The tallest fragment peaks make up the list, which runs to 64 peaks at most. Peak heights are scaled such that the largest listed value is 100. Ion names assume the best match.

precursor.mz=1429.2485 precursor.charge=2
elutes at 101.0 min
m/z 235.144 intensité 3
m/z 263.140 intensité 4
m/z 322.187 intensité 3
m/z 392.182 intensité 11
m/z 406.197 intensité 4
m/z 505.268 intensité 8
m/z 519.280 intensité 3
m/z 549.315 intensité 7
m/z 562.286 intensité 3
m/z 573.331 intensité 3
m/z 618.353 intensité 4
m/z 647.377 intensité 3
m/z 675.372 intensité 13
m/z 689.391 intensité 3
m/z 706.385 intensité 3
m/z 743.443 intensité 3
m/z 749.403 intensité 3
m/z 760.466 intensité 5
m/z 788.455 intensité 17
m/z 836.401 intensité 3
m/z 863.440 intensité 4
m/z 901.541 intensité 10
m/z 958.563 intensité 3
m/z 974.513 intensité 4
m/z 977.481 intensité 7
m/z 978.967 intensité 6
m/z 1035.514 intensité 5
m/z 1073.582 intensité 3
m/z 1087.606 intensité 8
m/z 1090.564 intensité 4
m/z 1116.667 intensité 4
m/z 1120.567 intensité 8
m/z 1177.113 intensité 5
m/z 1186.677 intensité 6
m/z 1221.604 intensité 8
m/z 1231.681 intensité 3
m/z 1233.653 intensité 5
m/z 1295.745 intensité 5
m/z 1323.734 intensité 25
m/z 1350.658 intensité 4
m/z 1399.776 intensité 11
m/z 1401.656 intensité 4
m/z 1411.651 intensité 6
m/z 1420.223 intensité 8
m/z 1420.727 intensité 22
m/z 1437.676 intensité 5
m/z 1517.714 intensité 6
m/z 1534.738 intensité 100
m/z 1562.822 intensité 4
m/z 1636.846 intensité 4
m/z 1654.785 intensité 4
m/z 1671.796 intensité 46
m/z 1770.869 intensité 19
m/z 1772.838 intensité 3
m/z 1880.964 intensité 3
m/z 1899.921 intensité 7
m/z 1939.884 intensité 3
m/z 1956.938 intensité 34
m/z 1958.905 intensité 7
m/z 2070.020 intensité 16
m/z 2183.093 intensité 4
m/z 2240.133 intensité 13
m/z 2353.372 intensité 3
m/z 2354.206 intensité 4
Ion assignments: y13 1534.74 | y14 1671.80 | y17 1956.94 | b12 1323.73 | precursor-NH3++ 1420.73 | y15 1770.87 | b7 788.46 | y18 2070.02 | b6 675.37 | y20 2240.13 | b3 392.18 | b8 901.54 | y10 1221.60 | y20++ 1120.57 | b4 505.27 | b10 1087.61 | precursor-H2O++ 1420.22 | y8 977.48 | y16 1899.92 | y4 549.32 | y17++ 978.97 | b11 1186.68 | y13-NH3 1517.71 | y22++ 1233.65 | y21++ 1177.11 | a12 1295.75 | y18++ 1035.51 | y12 1437.68 | a7 760.47 | y19 2183.09 | b2 263.14 | b5 618.35 | y9 1090.56 | y11 1350.66 | internal YEL 406.20 | y14-NH3 1654.79 | b15 1636.85 | y7 863.44 | b17 1880.96 | y6 749.40 | y14++ 836.40 | b9 958.56 | y17-NH3 1939.88 | a2 235.14 | internal YELL 519.28 | y2 322.19 | a6 647.38
Candidates, best first:
1. VYELLGLLGEVHPSEMINNAENLFR, probability 90%
Modifications: none; Precursor mass error: +12.0 ppm; Intensity explained: 87%; Bonds covered: 20 of 24; From protein: DNA-dependent protein kinase catalytic subunit (PRKDC, P78527)

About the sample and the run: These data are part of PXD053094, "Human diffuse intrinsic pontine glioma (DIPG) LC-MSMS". Taxon: Homo sapiens. Digest: trypsin. Tandem mass spectra were obtained on Q Exactive HF by means of HCD fragmentation.